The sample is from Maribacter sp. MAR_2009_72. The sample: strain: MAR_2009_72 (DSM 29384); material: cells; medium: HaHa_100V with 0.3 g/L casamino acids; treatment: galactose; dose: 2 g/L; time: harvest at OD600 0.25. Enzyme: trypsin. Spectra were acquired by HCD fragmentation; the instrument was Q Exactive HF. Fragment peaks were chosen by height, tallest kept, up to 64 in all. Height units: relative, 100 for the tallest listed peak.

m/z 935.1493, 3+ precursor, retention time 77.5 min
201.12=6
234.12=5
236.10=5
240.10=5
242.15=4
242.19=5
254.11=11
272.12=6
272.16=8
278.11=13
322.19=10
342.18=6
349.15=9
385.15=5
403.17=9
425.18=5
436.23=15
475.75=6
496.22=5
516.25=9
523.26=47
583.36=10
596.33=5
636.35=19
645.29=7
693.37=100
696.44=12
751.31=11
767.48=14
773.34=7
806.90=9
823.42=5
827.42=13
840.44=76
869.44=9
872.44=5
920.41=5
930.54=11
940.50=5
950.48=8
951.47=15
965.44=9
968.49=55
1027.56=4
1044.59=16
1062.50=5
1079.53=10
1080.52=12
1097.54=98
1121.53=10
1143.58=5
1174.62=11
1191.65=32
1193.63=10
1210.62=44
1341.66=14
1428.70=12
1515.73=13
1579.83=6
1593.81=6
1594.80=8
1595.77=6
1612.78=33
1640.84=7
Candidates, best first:
#1 LKNVQLAYNFPSSMIEQFGLSNFR, probability 99%
Mods: none
Molecular formula: C128H195N33O36S
Calculated mass: 2802.4163 Da
Observed mass: 2802.426 Da
Order not shown by the fragments: L1-K2, N3-Q5, F23-R24
Assigned peaks: 322.19 = y2; 436.23 = y3; 523.26 = y4; 636.35 = y5; 693.37 = y6; 840.44 = y7; 968.49 = y8; 1097.54 = y9; 1210.62 = y10; 1341.66 = y11; 1428.70 = y12; 1515.73 = y13; 1612.78 = y14; 806.90 = y14++; 242.19 = b2; 583.36 = b5; 696.44 = b6; 767.48 = b7; 930.54 = b8; 1044.59 = b9; 1191.65 = b10; 596.33 = b10++; 1593.81 = b14; 950.48 = y8-H2O; 951.47 = y8-NH3; 475.75 = y8-H2O++; 1079.53 = y9-H2O; 1080.52 = y9-NH3; 1595.77 = y14-NH3; 1027.56 = b9-NH3; 1174.62 = b10-NH3; 201.12 = int LS; 242.15 = int QL; 254.11 = int PSS-H2O; 272.12 = int PSS; 278.11 = int YN; 342.18 = int NVQ; 349.15 = int AYN; 403.17 = int PSSM; 425.18 = int YNF; 496.22 = int AYNF; 516.25 = int PSSMI; 645.29 = int PSSMIE; 1594.80 = b14 isotope